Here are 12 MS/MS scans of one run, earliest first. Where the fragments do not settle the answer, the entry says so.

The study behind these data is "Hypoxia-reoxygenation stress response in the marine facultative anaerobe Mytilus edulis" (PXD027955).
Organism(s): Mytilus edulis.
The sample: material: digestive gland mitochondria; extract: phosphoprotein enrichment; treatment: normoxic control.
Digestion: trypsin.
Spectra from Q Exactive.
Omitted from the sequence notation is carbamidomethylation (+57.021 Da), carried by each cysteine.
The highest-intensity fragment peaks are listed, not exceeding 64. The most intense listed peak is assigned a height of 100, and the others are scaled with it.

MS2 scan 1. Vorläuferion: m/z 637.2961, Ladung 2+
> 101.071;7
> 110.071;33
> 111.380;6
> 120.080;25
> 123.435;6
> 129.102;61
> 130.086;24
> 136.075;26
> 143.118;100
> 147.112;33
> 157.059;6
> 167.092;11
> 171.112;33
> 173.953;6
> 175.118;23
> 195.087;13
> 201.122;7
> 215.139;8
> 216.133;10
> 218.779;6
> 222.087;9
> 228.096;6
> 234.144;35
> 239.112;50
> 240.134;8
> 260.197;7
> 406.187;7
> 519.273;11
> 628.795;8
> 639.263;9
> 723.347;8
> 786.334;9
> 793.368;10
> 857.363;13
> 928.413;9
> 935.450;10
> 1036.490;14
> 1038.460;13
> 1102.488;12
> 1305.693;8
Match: AVSSAAFM[+15.9949]EESK isolated at M+1
How sure: 99%
Formula: C53H85N13O21S; Share of listed intensity explained: 54%; Bonds covered: 7 of 11; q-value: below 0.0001
Ions assigned: y1 147.112; y2 234.144; y5 639.263; y6 786.334; y7 857.363; y8 928.413; b2 171.112; y1-18 129.102; y1-17 130.086; y2-18 216.133; y7-64 793.368; b3-18 240.134; a2 143.118; imm. F 120.080

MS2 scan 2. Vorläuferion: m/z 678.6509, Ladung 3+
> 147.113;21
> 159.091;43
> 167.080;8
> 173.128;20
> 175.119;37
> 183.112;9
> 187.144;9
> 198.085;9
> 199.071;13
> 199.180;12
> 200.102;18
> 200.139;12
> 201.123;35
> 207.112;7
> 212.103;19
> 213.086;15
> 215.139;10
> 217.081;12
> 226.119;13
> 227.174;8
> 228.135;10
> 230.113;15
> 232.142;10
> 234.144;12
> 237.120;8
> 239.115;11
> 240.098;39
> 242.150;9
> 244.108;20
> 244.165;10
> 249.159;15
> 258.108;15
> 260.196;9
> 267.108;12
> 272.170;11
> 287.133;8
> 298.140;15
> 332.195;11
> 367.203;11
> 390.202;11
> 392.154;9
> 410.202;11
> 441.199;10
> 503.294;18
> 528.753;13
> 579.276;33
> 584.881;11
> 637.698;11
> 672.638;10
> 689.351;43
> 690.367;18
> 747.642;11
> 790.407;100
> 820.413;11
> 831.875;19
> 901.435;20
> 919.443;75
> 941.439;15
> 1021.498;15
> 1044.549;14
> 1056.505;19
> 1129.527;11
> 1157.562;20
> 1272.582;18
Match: QEIGWFDTHETGELNTR isolated at M+1
How sure: 99%
Formula: C88H129N25O31; Share of listed intensity explained: 58%; Bonds covered: 11 of 16; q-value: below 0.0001
Ions assigned: y1 175.119; y3 390.202; y4 503.294; y6 689.351; y7 790.407; y8 919.443; y9 1056.505; y9^2 528.753; y10 1157.562; y10^2 579.276; y11 1272.582; y14^2 831.875; b2 258.108; y8-18 901.435; b2-18 240.098; b4-18 410.202; a2 230.113; precursor-17^3 672.638; internal DT-18 199.071; internal LN-28 200.139; internal DT 217.081; internal LN 228.135; internal TH 239.115; internal GW 244.108; internal HE 267.108; imm. W 159.091

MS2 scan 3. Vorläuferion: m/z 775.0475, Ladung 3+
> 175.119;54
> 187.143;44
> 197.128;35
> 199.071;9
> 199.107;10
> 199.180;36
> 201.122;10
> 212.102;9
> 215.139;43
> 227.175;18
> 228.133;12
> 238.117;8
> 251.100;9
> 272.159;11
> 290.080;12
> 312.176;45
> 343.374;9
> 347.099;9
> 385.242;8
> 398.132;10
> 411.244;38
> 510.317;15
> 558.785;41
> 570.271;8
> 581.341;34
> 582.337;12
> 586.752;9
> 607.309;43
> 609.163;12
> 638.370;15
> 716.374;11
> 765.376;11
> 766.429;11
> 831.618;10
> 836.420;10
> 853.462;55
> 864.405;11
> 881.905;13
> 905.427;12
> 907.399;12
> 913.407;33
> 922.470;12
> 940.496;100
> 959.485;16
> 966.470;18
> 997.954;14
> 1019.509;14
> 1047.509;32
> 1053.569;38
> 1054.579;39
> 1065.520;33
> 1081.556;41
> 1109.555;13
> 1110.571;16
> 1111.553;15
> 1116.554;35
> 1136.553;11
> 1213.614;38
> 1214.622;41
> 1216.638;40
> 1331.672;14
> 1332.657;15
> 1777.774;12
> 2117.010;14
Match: ITLGICEGM[+15.9949]DYLSSQQVVHR isolated at M+1
How sure: 99%
Formula: C98H160N28O33S2; Share of listed intensity explained: 47%; Bonds covered: 14 of 19; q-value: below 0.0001
Ions assigned: y1 175.119; y2 312.176; y3 411.244; y4 510.317; y5 638.370; y6 766.429; y7 853.462; y8 940.496; y9 1053.569; y10 1216.638; y11 1331.672; y17^2 997.954; b2 215.139; b4 385.242; y8-18 922.470; b2-18 197.128; a2 187.143; internal LS 201.122; internal QV 228.133; internal TLG 272.159; internal CE 290.080; internal CEG 347.099; y9+i 1054.579

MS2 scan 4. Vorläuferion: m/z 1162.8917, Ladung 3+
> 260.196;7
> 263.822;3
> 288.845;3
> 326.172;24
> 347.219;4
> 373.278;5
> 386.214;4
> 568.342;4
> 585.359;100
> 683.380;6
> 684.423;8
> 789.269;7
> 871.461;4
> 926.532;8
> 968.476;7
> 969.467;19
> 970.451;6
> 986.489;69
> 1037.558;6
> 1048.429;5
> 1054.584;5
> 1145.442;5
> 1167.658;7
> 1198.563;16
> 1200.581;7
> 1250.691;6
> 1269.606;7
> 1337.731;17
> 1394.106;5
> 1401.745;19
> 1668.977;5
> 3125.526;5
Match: QTRPTMTSDPDAMDQDGGPVSMLQNQVPDIIK isolated at M+1
How sure: 90%
Formula: C144H237N41O53S3; Share of listed intensity explained: 44%; Bonds covered: 8 of 31; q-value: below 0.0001
Ions assigned: y2 260.196; y3 373.278; y5 585.359; y6 684.423; y8 926.532; y9 1054.584; y10 1167.658; b3 386.214; y5-17 568.342; y9-17 1037.558; internal PDI 326.172

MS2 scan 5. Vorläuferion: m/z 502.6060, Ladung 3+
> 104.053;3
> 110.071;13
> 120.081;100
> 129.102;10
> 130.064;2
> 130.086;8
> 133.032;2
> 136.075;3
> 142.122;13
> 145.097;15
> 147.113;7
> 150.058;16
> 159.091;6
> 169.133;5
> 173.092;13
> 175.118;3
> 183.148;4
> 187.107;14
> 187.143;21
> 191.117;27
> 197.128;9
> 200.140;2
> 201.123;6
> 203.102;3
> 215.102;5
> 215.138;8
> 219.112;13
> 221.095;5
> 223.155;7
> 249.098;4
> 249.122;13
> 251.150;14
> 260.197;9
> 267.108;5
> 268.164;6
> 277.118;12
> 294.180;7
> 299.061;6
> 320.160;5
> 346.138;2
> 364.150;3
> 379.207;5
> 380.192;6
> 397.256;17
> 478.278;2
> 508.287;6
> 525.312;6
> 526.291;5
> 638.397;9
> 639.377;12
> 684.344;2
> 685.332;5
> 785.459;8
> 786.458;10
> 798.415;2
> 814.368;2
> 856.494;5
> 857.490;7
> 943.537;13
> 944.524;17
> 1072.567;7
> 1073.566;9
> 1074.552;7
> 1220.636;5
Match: ITAFESAFLQ[+0.9840]HIK
How sure: 65%
Other candidates: ITAFESAFLQHIK isolated at M+1 (5%); none of these (30%)
Deamidation and a 13C precursor both add about 1 Da.
Ions assigned under the best match: y1 147.113; y2 260.197; y3 397.256; y4 526.291; y5 639.377; y6 786.458; y7 857.490; y8 944.524; y9 1073.566; y10 1220.636; b2 215.138; y1-18 129.102; y1-17 130.086; y4-18 508.287; b2-18 197.128; b3-18 268.164; a2 187.143; internal TA-28 145.097; internal TA 173.092; internal AF-28 191.117; internal AF 219.112; internal HI-28 223.155; internal FE-28 249.122; internal HI 251.150; internal Q[+0.9840]H 267.108; internal FE 277.118; internal TAF 320.160; internal FES-18 346.138; internal FES 364.150; internal LQ[+0.9840]H 380.192; imm. H 110.071; imm. F 120.081

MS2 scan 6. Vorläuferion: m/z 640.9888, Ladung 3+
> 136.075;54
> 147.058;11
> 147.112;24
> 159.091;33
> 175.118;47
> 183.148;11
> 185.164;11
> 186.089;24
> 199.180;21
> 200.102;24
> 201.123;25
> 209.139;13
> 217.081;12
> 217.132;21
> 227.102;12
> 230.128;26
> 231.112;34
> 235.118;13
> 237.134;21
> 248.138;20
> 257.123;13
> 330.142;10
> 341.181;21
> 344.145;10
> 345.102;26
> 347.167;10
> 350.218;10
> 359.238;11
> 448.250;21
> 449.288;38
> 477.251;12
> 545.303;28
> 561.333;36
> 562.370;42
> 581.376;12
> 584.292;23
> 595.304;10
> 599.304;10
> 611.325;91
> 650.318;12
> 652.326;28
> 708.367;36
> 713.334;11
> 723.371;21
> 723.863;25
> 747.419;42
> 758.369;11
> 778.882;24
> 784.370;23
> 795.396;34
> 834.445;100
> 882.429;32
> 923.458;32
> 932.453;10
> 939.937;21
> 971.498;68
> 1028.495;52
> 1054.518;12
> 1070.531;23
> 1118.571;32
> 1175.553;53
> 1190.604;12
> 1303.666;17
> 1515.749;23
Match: QFAQAANAFHSWLTATR isolated at M+1
How sure: 99%
Formula: C87H126N26O24; Share of listed intensity explained: 36%; Bonds covered: 11 of 16; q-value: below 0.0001
Ions assigned: y1 175.118; y4 448.250; y5 561.333; y6 747.419; y7 834.445; y8 971.498; y9 1118.571; y10^2 595.304; y11 1303.666; y11^2 652.326; y13^2 723.371; b3 347.167; y8-18^2 477.251; b3-17 330.142; b6-18 599.304; b7-18 713.334; b8-18 784.370; b14-17^2 778.882; a2 248.138; internal AAN 257.123; imm. W 159.091

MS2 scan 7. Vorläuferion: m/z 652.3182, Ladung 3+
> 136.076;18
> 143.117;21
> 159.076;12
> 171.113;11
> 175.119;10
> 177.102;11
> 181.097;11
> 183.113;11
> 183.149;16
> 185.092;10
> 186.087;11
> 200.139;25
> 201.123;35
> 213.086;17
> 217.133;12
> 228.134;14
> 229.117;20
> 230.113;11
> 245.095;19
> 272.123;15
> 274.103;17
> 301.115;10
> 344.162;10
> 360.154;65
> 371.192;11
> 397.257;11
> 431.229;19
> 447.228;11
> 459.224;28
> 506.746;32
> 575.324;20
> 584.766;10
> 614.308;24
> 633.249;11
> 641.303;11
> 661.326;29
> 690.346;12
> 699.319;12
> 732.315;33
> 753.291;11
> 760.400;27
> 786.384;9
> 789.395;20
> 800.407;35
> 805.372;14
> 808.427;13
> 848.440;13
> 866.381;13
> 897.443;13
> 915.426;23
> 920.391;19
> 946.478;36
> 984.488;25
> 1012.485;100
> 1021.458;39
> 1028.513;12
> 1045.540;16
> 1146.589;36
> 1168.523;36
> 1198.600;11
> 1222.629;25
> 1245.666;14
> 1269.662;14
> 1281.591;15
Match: TGDPFDVPIPDSVGCHLK isolated at M+1
How sure: 99%
Formula: C86H132N22O28S; Share of listed intensity explained: 33%; Bonds covered: 9 of 17; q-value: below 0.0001
Ions assigned: y3 397.257; y5 614.308; y7 800.407; y8 915.426; y9 1012.485; y9^2 506.746; y11 1222.629; b2 159.076; b3 274.103; b6 633.249; b7 732.315; internal DPF 360.154; internal PFDV 459.224

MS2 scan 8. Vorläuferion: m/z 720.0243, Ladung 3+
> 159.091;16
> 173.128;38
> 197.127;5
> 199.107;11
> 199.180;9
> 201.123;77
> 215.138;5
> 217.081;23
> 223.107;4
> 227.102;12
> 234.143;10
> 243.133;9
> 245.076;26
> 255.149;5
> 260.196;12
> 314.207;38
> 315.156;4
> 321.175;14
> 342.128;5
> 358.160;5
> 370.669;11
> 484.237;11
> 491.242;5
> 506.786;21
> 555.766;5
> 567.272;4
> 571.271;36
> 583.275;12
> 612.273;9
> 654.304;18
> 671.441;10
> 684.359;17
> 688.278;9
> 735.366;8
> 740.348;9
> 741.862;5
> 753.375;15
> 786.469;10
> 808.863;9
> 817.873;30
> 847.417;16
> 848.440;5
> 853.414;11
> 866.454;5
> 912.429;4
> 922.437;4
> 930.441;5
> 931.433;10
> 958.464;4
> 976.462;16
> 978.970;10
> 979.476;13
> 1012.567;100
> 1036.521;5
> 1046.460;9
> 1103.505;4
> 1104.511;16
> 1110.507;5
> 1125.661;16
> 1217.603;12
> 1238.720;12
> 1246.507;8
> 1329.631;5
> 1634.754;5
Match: LSPTEFHQLQEYISYSSK isolated at M+1
How sure: 99%
Formula: C98H145N23O32; Share of listed intensity explained: 36%; Bonds covered: 12 of 17; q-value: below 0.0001
Ions assigned: y2 234.143; y3 321.175; y4 484.237; y5 571.271; y6 684.359; y7 847.417; y8 976.462; y9 1104.511; y10 1217.603; y12^2 741.862; y15^2 930.441; y16^2 978.970; b2 201.123; b8-18 922.437; b9-17 1036.521; a2 173.128; internal PTEFH 612.273; y16^2+i 979.476

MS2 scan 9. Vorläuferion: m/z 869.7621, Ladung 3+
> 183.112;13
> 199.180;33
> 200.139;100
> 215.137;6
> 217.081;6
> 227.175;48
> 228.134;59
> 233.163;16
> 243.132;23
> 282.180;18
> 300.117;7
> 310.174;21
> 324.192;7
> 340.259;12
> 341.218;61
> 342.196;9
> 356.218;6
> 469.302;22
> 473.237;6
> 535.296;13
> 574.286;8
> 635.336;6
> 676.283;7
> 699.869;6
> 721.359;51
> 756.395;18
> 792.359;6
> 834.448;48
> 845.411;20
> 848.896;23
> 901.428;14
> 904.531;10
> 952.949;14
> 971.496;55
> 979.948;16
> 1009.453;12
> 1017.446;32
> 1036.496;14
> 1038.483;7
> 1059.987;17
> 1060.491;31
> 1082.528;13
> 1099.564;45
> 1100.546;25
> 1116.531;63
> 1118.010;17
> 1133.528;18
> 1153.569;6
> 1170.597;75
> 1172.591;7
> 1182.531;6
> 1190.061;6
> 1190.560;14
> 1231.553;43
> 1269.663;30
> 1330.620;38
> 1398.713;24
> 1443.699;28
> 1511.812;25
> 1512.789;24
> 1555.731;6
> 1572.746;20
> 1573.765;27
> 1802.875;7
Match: NLLFTDTTQELVDVGDRDTYYK isolated at M+1
How sure: 99%
Formula: C115H176N28O41; Share of listed intensity explained: 42%; Bonds covered: 15 of 21; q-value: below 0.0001
Ions assigned: y2 310.174; y3 473.237; y4 574.286; y6 845.411; y8 1017.446; y9 1116.531; y10 1231.553; y11 1330.620; y12 1443.699; y13 1572.746; y15^2 901.428; y17^2 1009.453; y18^2 1059.987; y19^2 1133.528; y20^2 1190.061; b2 228.134; b3 341.218; y13-17 1555.731; b3-17 324.192; a2 200.139; y18^2+i 1060.491; y20^2+i 1190.560

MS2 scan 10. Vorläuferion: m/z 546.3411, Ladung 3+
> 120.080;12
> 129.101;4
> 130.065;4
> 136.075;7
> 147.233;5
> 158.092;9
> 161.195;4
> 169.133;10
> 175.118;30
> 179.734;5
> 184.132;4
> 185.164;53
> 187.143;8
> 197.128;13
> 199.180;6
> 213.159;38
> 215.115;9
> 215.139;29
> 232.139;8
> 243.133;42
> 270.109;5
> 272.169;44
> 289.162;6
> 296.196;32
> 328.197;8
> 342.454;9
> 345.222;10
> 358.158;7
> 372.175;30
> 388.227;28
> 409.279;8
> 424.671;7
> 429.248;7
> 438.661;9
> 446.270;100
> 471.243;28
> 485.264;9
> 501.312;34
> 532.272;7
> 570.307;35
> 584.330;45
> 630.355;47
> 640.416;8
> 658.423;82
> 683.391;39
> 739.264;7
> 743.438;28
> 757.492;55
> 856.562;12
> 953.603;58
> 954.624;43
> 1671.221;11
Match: VIIEEVPVVLVTLGR isolated at M+1
How sure: 99%
Formula: C76H134N18O21; Share of listed intensity explained: 67%; Bonds covered: 10 of 14; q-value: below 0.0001
Ions assigned: y1 175.118; y2 232.139; y3 345.222; y4 446.270; y6 658.423; y7 757.492; y8 856.562; y9 953.603; b2 213.159; b5 584.330; b6 683.391; y1-17 158.092; y2-17 215.115; y3-17 328.197; y4-17 429.248; y6-18 640.416; a2 185.164; internal VP-28 169.133; internal TL-28 187.143; internal VP 197.128; internal TL 215.139; internal IE 243.133; internal VPV 296.196; internal EEV 358.158; internal IEE 372.175; internal PVVL 409.279; internal IEEV 471.243

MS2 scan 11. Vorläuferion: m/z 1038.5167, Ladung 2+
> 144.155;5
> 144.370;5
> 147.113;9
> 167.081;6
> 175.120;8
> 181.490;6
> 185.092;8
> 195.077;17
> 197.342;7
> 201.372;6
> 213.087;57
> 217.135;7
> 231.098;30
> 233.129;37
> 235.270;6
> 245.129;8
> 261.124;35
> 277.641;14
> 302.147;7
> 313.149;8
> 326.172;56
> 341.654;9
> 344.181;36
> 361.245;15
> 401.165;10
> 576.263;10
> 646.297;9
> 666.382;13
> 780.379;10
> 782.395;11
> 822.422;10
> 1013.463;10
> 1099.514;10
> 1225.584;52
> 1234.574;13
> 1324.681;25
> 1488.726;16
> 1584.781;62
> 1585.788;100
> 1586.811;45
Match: ETLFPYVSENIEEYLTK isolated at M+1
How sure: 99%
Formula: C96H143N19O32; Share of listed intensity explained: 59%; Bonds covered: 6 of 16; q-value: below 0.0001
Ions assigned: y1 147.113; y3 361.245; y6 782.395; y13 1584.781; b2 231.098; b3 344.181; b2-18 213.087; b3-18 326.172; internal FP-28 217.135; internal PY-28 233.129; internal FP 245.129; internal PY 261.124; internal PYVSE 576.263; y13+i 1585.788

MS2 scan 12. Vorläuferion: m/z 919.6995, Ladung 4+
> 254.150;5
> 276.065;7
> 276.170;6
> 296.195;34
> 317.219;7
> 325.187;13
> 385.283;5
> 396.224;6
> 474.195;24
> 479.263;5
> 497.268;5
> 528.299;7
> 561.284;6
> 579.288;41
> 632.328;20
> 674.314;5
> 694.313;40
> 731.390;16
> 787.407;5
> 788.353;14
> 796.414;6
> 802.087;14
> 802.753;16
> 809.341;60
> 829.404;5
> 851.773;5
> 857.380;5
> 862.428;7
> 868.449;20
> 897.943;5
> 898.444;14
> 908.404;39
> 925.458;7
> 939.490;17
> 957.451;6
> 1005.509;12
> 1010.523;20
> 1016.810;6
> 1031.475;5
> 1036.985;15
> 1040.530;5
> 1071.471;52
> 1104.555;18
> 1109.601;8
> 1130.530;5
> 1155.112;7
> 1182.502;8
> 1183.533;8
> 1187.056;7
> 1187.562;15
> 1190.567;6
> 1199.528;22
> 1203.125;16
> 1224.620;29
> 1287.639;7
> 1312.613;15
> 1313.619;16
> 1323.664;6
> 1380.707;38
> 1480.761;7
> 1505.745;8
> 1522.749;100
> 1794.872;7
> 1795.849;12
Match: LTVVDTPGFGDSLNSVDCFKPIIQYVDDQFER isolated at M+1
How sure: 85%
Other candidates: none of these (15%)
Formula: C164H248N40O54S; Share of listed intensity explained: 52%; Bonds covered: 12 of 31; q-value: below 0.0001
Ions assigned: y4 579.288; y5 694.313; y6 809.341; y7 908.404; y8 1071.471; y9 1199.528; y10 1312.613; y12 1522.749; y16^2 1036.985; y19^2 1187.056; y20^3 829.404; b5 528.299; y9-17 1182.502; b3-18 296.195; internal DC 276.065; internal FK 276.170; internal PGFGD 474.195; y19^2+i 1187.562; y10+i 1313.619